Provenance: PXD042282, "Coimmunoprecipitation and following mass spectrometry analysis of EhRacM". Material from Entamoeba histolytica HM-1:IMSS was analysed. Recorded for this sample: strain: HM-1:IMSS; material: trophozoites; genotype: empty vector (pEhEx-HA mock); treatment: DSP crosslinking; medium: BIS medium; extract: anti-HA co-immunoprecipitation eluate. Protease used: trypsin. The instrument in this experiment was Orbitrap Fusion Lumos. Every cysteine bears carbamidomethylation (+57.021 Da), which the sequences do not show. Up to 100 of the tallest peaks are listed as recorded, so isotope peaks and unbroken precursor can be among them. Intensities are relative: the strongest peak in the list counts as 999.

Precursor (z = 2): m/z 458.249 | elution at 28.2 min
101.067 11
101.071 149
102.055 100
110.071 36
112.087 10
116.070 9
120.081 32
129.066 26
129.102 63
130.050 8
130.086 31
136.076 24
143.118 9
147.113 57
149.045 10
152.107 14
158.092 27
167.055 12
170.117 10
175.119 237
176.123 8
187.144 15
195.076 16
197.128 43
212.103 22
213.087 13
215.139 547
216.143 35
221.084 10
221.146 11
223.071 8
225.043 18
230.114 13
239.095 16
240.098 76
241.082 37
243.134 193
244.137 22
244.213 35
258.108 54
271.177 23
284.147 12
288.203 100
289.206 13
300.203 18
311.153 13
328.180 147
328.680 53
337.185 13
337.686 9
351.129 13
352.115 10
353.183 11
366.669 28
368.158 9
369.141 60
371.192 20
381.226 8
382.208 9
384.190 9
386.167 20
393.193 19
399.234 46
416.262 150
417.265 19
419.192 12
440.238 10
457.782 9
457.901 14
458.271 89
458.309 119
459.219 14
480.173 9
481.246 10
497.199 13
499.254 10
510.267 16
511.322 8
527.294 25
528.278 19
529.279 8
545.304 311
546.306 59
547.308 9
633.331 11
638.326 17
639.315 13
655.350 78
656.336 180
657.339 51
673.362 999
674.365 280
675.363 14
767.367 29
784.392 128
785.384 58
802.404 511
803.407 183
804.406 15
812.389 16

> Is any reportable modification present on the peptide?
None.

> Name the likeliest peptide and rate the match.
LEQEQLR (almost certain)

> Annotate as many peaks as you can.
Imm-Q (101.07); Imm-E (102.06); Imm-R-NH3 (112.09); y1-NH3 (158.09); y1 (175.12); y1 isotope (176.12); a2 (215.14); a2 isotope (216.14); int(EQ-CO) (230.11); int(EQ-H2O) (240.10); b2 (243.13); b2 isotope (244.14); int(EQ) (258.11); y2-NH3 (271.18); y2 (288.20); y2 isotope (289.21); y5-H2O++ (328.18); y5-H2O++ isotope (328.68); y5++ (337.19); y5++ isotope (337.69); b3-H2O (353.18); int(QEQ-H2O) (368.16); b3 (371.19); int(QEQ) (386.17); y6-NH3++ (393.19); y3-NH3 (399.23); y3 (416.26); y3 isotope (417.27); int(QEQL) (499.25); y4-H2O (527.29); y4-NH3 (528.28); y4-NH3 isotope (529.28); y4 (545.30); y4 isotope (546.31); y4 2nd isotope (547.31); y5-H2O (655.35); y5-NH3 (656.34); y5-NH3 isotope (657.34); y5 (673.36); y5 isotope (674.37); y5 2nd isotope (675.36); y6-H2O (784.39); y6-NH3 (785.38); y6 (802.40); y6 isotope (803.41); y6 2nd isotope (804.41)

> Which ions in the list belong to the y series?
y1, y2, y3, y4, y5 and y6.